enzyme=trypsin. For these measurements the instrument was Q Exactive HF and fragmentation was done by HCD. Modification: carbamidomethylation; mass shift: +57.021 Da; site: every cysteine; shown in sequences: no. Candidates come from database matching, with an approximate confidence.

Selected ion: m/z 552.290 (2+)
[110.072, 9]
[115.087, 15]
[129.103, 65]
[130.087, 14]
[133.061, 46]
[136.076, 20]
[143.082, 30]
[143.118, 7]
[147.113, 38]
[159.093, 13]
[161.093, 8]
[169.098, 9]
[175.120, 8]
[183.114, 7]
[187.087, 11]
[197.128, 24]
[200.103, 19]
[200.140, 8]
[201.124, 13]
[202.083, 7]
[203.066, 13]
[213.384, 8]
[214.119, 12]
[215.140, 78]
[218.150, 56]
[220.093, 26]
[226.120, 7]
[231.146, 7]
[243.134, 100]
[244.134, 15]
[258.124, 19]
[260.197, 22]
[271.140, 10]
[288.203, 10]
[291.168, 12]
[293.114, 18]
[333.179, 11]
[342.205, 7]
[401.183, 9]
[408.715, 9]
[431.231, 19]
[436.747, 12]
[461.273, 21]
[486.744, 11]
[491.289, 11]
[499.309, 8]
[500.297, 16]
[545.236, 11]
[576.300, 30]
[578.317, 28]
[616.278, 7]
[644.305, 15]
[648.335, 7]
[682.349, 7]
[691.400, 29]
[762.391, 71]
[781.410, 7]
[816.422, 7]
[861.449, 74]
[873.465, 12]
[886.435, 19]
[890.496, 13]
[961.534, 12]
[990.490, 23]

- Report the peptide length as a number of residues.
  Its length is 9 residues.

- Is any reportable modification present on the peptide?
  No, none.

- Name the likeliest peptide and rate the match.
  LEVWDKDAK (confidence 0.99)

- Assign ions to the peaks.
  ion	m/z
y1-H2O	129.103
y1-NH3	130.087
y1	147.113
W immonium	159.093
y2-H2O	200.140
y2-NH3	201.124
a2	215.140
y2	218.150
b2	243.134
y3	333.179
b3	342.205
int VWD	401.183
y7 2+	431.231
y4	461.273
y8-H2O 2+	486.744
int WDKD	545.236
y5	576.300
y7	861.449
b7	886.435
y8	990.490
Further peaks fit a co-eluting peptide: AAAQALSSIGSK/2 at m/z 552.31, with b2 143.082, b3 214.119, y3 291.168, y6 578.317, y7 691.400, y9 890.496, y10 961.534